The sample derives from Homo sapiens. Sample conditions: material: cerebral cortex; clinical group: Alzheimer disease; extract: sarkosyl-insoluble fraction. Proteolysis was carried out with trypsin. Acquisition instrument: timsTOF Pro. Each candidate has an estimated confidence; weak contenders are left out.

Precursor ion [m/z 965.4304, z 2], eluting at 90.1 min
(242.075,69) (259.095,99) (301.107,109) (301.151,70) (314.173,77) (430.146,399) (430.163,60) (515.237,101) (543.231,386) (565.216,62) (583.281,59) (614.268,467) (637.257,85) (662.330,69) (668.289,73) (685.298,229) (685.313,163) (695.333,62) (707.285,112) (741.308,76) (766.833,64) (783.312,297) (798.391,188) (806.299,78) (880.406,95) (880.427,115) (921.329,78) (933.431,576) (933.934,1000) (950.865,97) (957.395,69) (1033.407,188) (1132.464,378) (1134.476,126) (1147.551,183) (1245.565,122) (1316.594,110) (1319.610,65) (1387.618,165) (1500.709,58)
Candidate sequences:
* MEQPGAAASGAGGGSEEPGGGR | about even, 60%
* something unlisted | about even, 40%
Explained peaks: y15+ = 1245.565 | y16+ = 1316.594 | y17+ = 1387.618 | b5+ = 543.231 | b6+ = 614.268 | b7+ = 685.298 | y17-H2O++ = 685.313 | b7-NH3+ = 668.289 | a5+ = 515.237 | internal-AAAS = 301.151